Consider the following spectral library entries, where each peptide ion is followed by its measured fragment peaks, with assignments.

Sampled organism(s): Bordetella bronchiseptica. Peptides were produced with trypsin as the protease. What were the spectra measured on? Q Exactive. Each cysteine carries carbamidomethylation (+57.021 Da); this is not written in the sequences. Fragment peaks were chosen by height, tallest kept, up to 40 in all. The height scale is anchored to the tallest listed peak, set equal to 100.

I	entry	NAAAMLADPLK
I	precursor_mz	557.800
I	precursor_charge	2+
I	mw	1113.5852
m/z	Abund	Annotation
357.2492	100.0	y3
158.0921	84.6	a2
186.0873	72.7	b2
237.1228	62.8
257.1240	46.3	b3
136.0755	43.9
129.1020	32.5	y1-H2O
147.1126	31.9	y1
141.0655	31.4
175.1192	30.6
858.4735	25.9	y8
120.0809	25.3
929.5106	24.4	y9
183.1490	23.8	int(PL-CO)
849.4797	22.0
240.0970	19.8	b3-NH3
198.0870	19.5
110.0714	19.4
113.0710	18.1
787.4352	16.8	y7
104.0531	16.5	imm(M)
130.0860	16.2	y1-NH3
104.4048	15.7
115.0865	15.4	int(AA-CO)
328.1595	14.9	b4
169.0605	14.3	b2-NH3
211.1437	14.1	int(PL)
720.4393	14.0
656.3969	13.6	y6
265.1161	13.1
157.1333	12.5
260.1961	12.4	y2
472.2777	12.2	y4
101.0711	11.2
543.3134	11.1	y5
143.0815	10.9	int(AA)
417.6234	10.8
458.3082	9.8
171.1121	9.8
127.0868	9.8
Match confidence: 0.99

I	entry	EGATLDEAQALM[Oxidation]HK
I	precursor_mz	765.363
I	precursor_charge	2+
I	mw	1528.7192
m/z	Abund	Annotation
187.1445	100.0
129.1029	91.1	y1-H2O
175.1194	91.0
110.0719	81.8	imm(H)
215.1391	77.0
104.5201	58.6
136.0760	58.4
341.1465	51.8	b4-H2O
241.9976	47.9
323.1345	42.9
187.0713	41.8	b2
418.0868	40.5
169.0603	34.0	b2-H2O
120.0809	33.8
284.1724	33.0	y2
212.1030	32.1
147.1132	31.7	y1
101.0715	30.7	imm(Q)
157.1337	29.0
994.4994	27.0	y9-CH4SO
1058.4866	26.3	y9
145.0974	25.9
244.1289	25.0
210.0243	23.7
104.5266	22.9
258.1084	22.4	b3
1020.2989	21.3
102.0559	20.8	a1
266.1614	20.1	y2-H2O
197.1286	18.9
330.1640	18.6	int(TLD)
408.2282	18.4
112.0873	18.1
1208.6328	17.9	y11-CH4SO
286.1760	17.7	int(ATL)
431.2090	17.5	y3
121.0585	17.3
359.1548	17.0	b4
313.1534	16.5
504.2509	16.5
Match confidence: 0.99

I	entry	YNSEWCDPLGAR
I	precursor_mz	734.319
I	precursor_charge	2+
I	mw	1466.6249
m/z	Abund	Annotation
136.0757	100.0	imm(Y)
513.3143	98.5	y5
101.0714	73.4
1034.4930	47.2
1197.5581	34.4
143.0815	28.6
175.1189	28.2	y1
974.4503	27.0	y8
788.3728	26.8	y7
278.1134	25.5	b2
233.0919	25.1
271.1401	23.9
115.0867	23.7
862.4456	22.7
159.0916	19.7	imm(W)
749.3585	18.6
1190.5250	18.1	y10
911.4938	16.0
262.1509	13.1
120.0808	11.5
261.0875	11.3	b2-NH3
506.2764	11.3
303.1770	11.3	y3
200.1029	10.8
628.3425	10.6	y6
171.1127	10.2	int(LG)
247.1071	9.7
977.4716	8.7
365.1456	8.7	b3
347.1365	8.3	b3-H2O
635.3222	8.1
202.0827	8.1	int(NS)
264.1337	7.8
143.1180	7.1	int(LG-CO)
160.1080	6.8
375.2342	6.5
447.1529	6.2
275.1010	6.1
250.1185	5.7	a2
1103.4912	5.7	y9
Match confidence: 0.99

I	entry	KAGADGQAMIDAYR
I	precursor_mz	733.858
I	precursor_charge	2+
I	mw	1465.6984
m/z	Abund	Annotation
129.1025	100.0
247.0748	73.2
489.2019	62.8
360.1592	56.6	int(MID)
246.1813	55.6
409.2194	45.0	y3
243.1339	36.0
175.1191	35.3	y1
1024.4867	31.3	y9
1267.5708	28.6	y12
1338.6116	24.6	y13
219.0797	23.9
147.1130	21.9
839.4070	21.7	y7
357.2136	21.0
1049.5432	20.2
375.2240	16.2
1139.5148	14.9	y10
120.0812	14.8
768.3695	14.7	y6
443.2272	14.6	b5
488.3079	13.6
101.1079	12.1	a1
136.0759	10.7	imm(Y)
200.1392	10.1	b2
155.1182	10.0
524.2482	9.7	y4
619.3488	9.5
130.0869	9.1
637.3318	9.1	y5
183.1116	8.7	b2-NH3
461.2059	8.2
158.0918	7.8	y1-NH3
588.2671	7.7
342.2011	7.6
182.1282	6.4	b2-H2O
1210.5437	6.2	y11
171.0758	5.6
228.1687	5.4
101.0711	5.3	imm(Q)
Match confidence: 0.99

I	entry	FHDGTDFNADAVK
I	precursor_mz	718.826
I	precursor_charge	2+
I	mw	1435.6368
m/z	Abund	Annotation
285.1349	100.0	b2
110.0718	78.2	imm(H)
147.1130	52.5	y1
268.1084	37.1
257.1398	36.3	a2
166.0614	35.1
130.0867	32.5	y1-NH3
129.1025	31.2	y1-H2O
1152.5134	29.8	y11
120.0811	26.5	imm(F)
253.0933	22.2	int(HD)
212.1191	21.2
400.1621	20.7	b3
1037.4924	17.5	y10
317.2190	16.9	y3
246.1815	15.7	y2
335.1740	14.2
673.2589	11.3	b6
272.1609	10.7
432.2458	9.3	y4
219.0794	9.1
1191.4708	8.1	b11
136.0761	8.0
764.3948	7.6	y7
1120.4216	7.6
278.1537	7.5
448.2597	7.1
549.3070	6.8
254.1501	6.6
175.1196	6.4
382.1504	6.2	b3-H2O
191.0852	5.9
181.1090	5.5
187.0714	5.4	int(AD)
526.1920	5.4
820.3292	5.4	b7
907.3557	5.3
503.2831	5.3	y5
373.2061	5.2
645.2883	5.0	y12 2+
Match confidence: 0.99